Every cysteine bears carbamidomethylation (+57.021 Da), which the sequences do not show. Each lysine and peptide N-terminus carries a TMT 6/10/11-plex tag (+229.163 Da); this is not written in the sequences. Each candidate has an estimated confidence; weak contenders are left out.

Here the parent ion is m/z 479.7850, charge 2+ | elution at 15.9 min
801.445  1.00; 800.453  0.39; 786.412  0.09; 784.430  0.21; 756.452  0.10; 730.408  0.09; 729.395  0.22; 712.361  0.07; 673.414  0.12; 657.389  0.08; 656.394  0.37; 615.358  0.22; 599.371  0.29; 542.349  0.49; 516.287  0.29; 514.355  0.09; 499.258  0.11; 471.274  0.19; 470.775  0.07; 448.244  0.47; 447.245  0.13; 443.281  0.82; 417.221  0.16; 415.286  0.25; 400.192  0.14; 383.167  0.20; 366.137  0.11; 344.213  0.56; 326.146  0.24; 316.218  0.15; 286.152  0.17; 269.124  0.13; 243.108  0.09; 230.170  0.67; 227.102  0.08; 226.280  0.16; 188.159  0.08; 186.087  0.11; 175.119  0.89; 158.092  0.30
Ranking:
#1 NVVGGQR, very strong, 99%
Modifications: only the fixed ones
Chemical formula: C37[13C]4H72N13[15N]O12
Calculated mass: 957.5559 Da
Intensity explained: 62%
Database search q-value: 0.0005
From protein: 14-3-3 protein sigma (SFN, P31947)
Species: Homo sapiens
Order taken from the database: none
Marked peaks:
- 158.092: y1-NH3
- 175.119: y1
- 186.087: internal GQ
- 230.170: cleaved tag
- 243.108: internal GGQ
- 286.152: y2-NH3
- 316.218: a1
- 344.213: b1
- 400.192: y4-NH3
- 415.286: a2
- 417.221: y4
- 443.281: b2
- 470.775: precursor-H2O²⁺
- 471.274: precursor-NH3²⁺
- 499.258: y5-NH3
- 514.355: a3
- 516.287: y5
- 542.349: b3
- 599.371: b4
- 615.358: y6
- 656.394: b5

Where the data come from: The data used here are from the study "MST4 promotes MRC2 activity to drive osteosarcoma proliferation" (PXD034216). The specimen is from Homo sapiens. Experimental condition: strain: SaOS-2; material: osteosarcoma cells; tmt mix: MST4 overexpression and empty vector control, three replicates each. The protease here was trypsin. The instrument in this experiment was Orbitrap Fusion; ions were fragmented by HCD.